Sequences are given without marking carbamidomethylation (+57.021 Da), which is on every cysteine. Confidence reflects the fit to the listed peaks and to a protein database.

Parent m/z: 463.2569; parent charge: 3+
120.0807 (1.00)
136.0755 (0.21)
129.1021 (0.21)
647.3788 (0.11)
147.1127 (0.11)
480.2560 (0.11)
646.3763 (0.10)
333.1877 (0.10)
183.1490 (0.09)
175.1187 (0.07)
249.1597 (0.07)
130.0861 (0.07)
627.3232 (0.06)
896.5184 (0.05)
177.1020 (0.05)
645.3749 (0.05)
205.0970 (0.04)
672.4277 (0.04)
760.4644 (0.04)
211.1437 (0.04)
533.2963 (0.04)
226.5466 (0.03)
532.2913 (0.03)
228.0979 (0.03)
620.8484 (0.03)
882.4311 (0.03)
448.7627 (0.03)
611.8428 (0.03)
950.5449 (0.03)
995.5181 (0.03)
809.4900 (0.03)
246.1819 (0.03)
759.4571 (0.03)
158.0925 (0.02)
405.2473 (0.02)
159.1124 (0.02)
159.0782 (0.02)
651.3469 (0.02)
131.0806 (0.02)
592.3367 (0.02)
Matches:
* FGTSVSHAIELVK (secure, 99%)
Calculated mass: 1386.7507 Da
Protein match: ornithine decarboxylase (Ferpe_0471, H9UAR7)
Protein's organism: Fervidobacterium pennivorans
Peak labels: 147.1127 (y1), 246.1819 (y2), 672.4277 (y6), 809.4900 (y7), 405.2473 (y7^2), 896.5184 (y8), 448.7627 (y8^2), 592.3367 (y11^2), 620.8484 (y12^2), 205.0970 (b2), 129.1021 (y1-18), 130.0861 (y1-17), 533.2963 (y10-17^2), 611.8428 (y12-18^2), 177.1020 (a2), 131.0806 (internal-GT-28), 159.0782 (internal-GT), 120.0807 (imm F)

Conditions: The biological material was derived from Fervidobacterium pennivorans DSM 9078. Recorded for this sample: strain: DSM 9078; genome: CP003260. Proteins were subjected to digestion with trypsin. Data acquired on Orbitrap Exploris 480.